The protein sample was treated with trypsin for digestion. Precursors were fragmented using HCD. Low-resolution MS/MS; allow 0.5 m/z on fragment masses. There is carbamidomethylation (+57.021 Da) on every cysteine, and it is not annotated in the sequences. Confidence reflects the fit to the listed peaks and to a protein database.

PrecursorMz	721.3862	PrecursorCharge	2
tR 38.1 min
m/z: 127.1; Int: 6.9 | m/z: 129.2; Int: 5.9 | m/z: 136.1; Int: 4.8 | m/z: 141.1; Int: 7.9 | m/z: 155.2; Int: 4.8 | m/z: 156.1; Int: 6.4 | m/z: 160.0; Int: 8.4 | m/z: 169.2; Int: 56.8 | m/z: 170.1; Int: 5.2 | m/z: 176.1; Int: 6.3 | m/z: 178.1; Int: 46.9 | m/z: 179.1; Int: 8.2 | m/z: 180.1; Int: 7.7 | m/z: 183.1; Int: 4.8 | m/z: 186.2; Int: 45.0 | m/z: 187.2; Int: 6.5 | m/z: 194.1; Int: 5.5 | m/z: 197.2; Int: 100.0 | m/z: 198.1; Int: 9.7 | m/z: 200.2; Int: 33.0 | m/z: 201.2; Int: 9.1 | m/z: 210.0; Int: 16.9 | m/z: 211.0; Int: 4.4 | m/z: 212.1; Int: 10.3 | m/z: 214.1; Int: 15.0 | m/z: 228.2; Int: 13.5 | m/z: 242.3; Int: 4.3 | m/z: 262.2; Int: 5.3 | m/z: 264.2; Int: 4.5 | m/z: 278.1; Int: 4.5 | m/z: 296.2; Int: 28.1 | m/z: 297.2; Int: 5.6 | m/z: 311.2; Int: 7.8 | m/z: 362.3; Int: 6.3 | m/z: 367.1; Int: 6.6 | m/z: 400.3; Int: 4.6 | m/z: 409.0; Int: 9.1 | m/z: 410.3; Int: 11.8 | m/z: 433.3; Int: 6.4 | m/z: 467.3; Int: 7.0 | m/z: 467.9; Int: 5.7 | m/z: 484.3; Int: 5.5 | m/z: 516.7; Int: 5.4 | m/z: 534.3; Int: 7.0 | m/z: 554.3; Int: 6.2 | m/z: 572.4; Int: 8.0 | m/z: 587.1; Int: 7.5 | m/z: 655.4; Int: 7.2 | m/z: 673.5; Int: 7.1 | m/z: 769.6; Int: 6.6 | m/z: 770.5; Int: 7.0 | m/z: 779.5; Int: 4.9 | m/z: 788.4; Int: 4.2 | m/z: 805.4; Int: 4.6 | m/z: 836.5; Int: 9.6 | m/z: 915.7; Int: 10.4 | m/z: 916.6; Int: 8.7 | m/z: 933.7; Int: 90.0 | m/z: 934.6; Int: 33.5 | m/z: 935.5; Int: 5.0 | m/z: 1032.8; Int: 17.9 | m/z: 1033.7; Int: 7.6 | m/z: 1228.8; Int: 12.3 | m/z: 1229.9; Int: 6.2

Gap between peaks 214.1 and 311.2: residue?
The gap amounts to 97.1; the matching residue is proline (P) at residue mass 97.1.

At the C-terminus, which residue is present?
Lysine (K)

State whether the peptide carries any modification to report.
Negative.

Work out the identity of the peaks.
[(129.2, "y(1)-H2O"), (186.2, "a(2)"), (197.2, "b(2)-NH3"), (214.1, "b(2)"), (311.2, "b(3)"), (362.3, "y(3)"), (410.3, "b(4)"), (433.3, "y(4)"), (467.3, "y(10)^2+"), (534.3, "y(5)"), (779.5, "y(8)"), (836.5, "y(9)"), (915.7, "y(10)-H2O"), (933.7, "y(10)"), (934.6, "y(10) M+1"), (1032.8, "y(11)"), (1033.7, "y(11) M+1"), (1228.8, "y(13)"), (1229.9, "y(13) M+1")]

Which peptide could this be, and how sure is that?
NVPVVPGSSATATNK
Conf.: near certain, 99%

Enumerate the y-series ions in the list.
y3, y4, y5, y8, y9, y10, y11 and y13.

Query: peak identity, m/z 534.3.
The ion y(5) gives the peak at m/z 534.3; it corresponds to the last 5 residues (TATNK), charge 1+.